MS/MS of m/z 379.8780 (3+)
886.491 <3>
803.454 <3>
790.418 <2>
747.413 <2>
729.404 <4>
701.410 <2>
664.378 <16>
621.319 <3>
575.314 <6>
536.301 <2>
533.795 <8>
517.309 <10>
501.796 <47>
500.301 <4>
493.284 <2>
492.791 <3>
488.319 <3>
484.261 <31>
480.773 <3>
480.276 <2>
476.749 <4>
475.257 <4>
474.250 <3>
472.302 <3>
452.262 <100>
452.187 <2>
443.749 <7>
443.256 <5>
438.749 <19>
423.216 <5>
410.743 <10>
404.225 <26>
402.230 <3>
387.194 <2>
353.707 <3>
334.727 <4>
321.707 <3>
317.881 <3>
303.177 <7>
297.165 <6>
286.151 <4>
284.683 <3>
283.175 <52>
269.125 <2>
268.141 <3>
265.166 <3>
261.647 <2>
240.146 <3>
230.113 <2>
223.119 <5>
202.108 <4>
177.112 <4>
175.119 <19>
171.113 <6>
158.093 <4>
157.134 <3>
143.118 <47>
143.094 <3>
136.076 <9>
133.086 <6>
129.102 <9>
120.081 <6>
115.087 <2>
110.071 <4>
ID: AVM[Oxidation]RFLTQR, probability 99%
Theoretical neutral mass: 1136.6124 Da
Share of listed intensity explained: 62%
Bonds covered: 8 of 8
Order not shown by the fragments: none
Marked peaks: 120.081 is imm F, 143.118 is a2, 158.093 is y1-NH3, 171.113 is b2, 175.119 is y1, 286.151 is y2-NH3, 303.177 is y2, 387.194 is y3-NH3, 402.230 is y6-NH3^2, 404.225 is y3, 410.743 is y6^2, 452.262 is y7-CH4SO^2, 474.250 is b4, 475.257 is y7-H2O^2, 484.261 is y7^2, 501.796 is y8-CH4SO^2, 517.309 is y4, 533.795 is y8^2, 621.319 is b5, 664.378 is y5, 803.454 is y6-NH3

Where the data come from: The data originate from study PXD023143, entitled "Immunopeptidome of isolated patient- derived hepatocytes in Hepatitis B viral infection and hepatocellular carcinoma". Sample origin: Homo sapiens. Recorded for this sample: extract: HLA-I bound peptides (immunoprecipitation). Protease: none. Measured on Orbitrap Fusion Lumos (HCD).